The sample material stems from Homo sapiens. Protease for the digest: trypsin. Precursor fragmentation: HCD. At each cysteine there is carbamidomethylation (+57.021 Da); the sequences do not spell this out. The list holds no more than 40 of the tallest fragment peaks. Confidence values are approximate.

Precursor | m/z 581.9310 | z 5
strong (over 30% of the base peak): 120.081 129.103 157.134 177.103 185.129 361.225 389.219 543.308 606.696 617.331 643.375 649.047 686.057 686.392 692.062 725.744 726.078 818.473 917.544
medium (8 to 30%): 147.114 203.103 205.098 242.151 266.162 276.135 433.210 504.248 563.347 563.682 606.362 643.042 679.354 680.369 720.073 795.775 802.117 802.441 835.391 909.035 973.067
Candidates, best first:
- LAGFLDLTEQEFRIQLLVFKHKMK via the M+1 peak	very likely
Monoisotopic mass: 2903.6095 Da
Explained intensity: 75%
Bond coverage: 13 of 23
Protein: Eukaryotic translation initiation factor 3 subunit L (EIF3L, Q9Y262)
Protein's organism: Homo sapiens
Precursor neutral mass: 2904.619 Da (M+1 peak)
Marked peaks:
  120.081 imm(F)
  129.103 y1-H2O
  147.114 y1
  157.134 a2
  177.103 int GF-CO
  185.129 b2
  205.098 int GF
  242.151 b3
  266.162 int KH
  276.135 int AGF
  361.225 a4
  389.219 b4
  433.210 int GFLD
  543.308 y4
  563.347 y13^3
  563.682 y13^3 M+1
  606.362 y14^3
  606.696 y14^3 M+1
  617.331 b6
  649.047 y15^3
  692.062 y16^3
  725.744 y17^3
  726.078 y17^3 M+1
  818.473 y6
  909.035 y14^2
  917.544 y7
  973.067 y15^2